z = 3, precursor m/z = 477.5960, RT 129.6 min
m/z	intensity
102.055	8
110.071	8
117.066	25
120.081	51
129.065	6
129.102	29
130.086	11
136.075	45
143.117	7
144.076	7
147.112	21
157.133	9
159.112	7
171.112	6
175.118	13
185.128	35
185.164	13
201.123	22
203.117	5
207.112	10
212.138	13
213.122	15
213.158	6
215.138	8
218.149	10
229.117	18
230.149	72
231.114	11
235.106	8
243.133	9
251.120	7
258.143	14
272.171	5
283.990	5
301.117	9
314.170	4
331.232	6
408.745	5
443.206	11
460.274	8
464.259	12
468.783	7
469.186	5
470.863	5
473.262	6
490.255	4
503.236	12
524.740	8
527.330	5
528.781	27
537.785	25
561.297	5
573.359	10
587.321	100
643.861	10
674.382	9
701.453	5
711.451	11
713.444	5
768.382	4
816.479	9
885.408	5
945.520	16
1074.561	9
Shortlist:
  (cam)-SLVEEDKLELAK (moderate, 75%)
Ions assigned:
102.055	8	imm E
110.071	8	?
117.066	25	a1
120.081	51	?
129.065	6	?
129.102	29	y1-H2O
130.086	11	y1-NH3
136.075	45	?
143.117	7	?
144.076	7	?
147.112	21	y1
157.133	9	int. LA-CO
159.112	7	?
171.112	6	?
175.118	13	?
185.128	35	int. LA
185.164	13	int. LV-CO
201.123	22	y2-NH3
203.117	5	?
207.112	10	?
212.138	13	?
213.122	15	?
213.158	6	int. LV
215.138	8	int. LE-CO
218.149	10	y2
229.117	18	int. VE
230.149	72	a2
231.114	11	?
235.106	8	?
243.133	9	int. LE
251.120	7	?
258.143	14	b2
272.171	5	?
283.990	5	?
301.117	9	?
314.170	4	int. ELA
331.232	6	y3
408.745	5	y7++
443.206	11	?
460.274	8	y4
464.259	12	y8-H2O++
468.783	7	?
469.186	5	?
470.863	5	?
473.262	6	y8++
490.255	4	?
503.236	12	?
524.740	8	?
527.330	5	?
528.781	27	y9-H2O++
537.785	25	y9++
561.297	5	?
573.359	10	y5
587.321	100	y10++
643.861	10	y11++
674.382	9	?
701.453	5	y6
711.451	11	?
713.444	5	?
768.382	4	?
816.479	9	y7
885.408	5	?
945.520	16	y8
1074.561	9	y9

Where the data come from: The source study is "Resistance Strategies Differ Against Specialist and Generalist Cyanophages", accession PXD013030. Digested with trypsin. Instrument: Q Exactive (fragmentation by HCD).